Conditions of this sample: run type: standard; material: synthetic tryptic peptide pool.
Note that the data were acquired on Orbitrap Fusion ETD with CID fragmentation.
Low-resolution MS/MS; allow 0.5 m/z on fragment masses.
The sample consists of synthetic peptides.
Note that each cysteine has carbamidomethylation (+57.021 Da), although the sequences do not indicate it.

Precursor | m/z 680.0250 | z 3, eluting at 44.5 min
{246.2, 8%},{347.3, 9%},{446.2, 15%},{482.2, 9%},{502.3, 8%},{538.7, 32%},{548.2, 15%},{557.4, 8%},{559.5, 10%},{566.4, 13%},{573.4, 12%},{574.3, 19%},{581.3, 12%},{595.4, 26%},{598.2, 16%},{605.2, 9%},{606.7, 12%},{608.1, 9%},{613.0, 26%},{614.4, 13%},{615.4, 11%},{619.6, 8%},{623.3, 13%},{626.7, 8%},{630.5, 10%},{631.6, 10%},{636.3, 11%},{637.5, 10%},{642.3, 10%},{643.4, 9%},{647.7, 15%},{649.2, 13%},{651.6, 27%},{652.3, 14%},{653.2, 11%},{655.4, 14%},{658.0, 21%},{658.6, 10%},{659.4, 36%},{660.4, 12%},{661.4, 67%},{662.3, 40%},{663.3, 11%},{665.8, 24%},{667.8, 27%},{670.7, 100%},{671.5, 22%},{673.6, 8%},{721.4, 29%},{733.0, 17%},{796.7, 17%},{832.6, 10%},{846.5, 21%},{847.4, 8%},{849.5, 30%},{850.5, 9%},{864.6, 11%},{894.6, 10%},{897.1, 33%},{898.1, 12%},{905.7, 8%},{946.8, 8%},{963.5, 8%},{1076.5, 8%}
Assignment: PLDHEELELLQFQVTAR [0.99]
Molecular formula: C91H144N24O29 | Calculated monoisotopic mass: 2037.0531 Da | Precursor mass error: +0.0 ppm | Matched intensity: 30% | Bond coverage: 8 of 16 | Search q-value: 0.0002 | Cleavage: one end was not made by the enzyme | Stretches of unproven order: P1-E8, A16-R17
Peak identities: y(2) at 246.2, y(3) at 347.3, y(4) at 446.2, b(8)(2+) or y(8)(2+) at 482.2, b(9)(2+) or y(9)(2+) at 538.7, y(5)-NH3 at 557.4, y(5) at 574.3, b(10)(2+) at 595.4, y(11)(2+) or b(11)(2+) at 659.4, y(6) at 721.4, b(12)(2+) at 733.0, b(14)(2+) at 846.5, y(7) at 849.5, y(7) isotope at 850.5, b(15)(2+) at 897.1, y(15)-H2O(2+) at 905.7, b(8) at 963.5, b(9) at 1076.5